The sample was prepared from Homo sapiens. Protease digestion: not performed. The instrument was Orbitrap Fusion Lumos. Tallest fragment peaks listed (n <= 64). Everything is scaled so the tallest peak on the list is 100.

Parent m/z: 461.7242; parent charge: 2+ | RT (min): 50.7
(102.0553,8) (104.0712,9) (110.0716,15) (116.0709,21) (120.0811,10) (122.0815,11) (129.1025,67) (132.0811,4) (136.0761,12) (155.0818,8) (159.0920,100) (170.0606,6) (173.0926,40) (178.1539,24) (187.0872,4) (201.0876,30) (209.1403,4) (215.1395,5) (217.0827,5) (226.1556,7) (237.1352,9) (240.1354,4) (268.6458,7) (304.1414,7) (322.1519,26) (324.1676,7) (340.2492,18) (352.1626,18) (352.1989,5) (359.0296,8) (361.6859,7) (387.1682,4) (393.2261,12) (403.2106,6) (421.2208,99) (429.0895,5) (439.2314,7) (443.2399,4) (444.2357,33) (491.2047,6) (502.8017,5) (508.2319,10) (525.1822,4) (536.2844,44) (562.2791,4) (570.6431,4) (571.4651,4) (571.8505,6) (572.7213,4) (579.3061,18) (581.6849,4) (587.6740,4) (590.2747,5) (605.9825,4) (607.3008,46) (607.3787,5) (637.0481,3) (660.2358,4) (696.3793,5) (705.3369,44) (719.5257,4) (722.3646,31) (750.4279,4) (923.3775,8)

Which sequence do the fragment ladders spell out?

The precursor has m/z 461.7242 and charge 2+, which gives a neutral mass of 921.434 Da.

y ions, from the C-terminus, starting at water plus a proton (19.018):
y1 116.0709: +97.0531 = P
y2 215.1395: +99.0686 = V
y3 352.1989: +137.0594 = H
y4 439.2314: +87.0325 = S
y5 536.2844: +97.0530 = P
y6 722.3646: +186.0802 = W
MH+ exceeds the last y ion by 200.08, corresponding to a gap that could be A + E, or C + P

Series: b; read from: N-terminus; start: a proton (1.007):
b2 201.0876: +200.0803 = a gap that could be A + E, or C + P
b3 387.1682: +186.0806 = W

So far the sequence reads [200.0803]WPSHVP, with masses in place of the unread parts.

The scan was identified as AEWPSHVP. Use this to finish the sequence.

200.0803 Da is AE, whose residues add up to 200.080.
The whole peptide comes to 921.434 Da, against 921.434 measured.

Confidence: 99%
Ion assignments: W immonium (159.09); y4-H2O (421.22); y5 (536.28); a2 (173.09); y6 (722.36); b2 (201.09); int PSH (322.15); y1 (116.07); H immonium (110.07); int WPSH (508.23); int HV (237.14); E immonium (102.06); int PSH-H2O (304.14); int SHV (324.17); y5++ (268.65); y6++ (361.69); y4 (439.23); y3 (352.20); y2 (215.14); b3 (387.17); int HV-CO (209.14)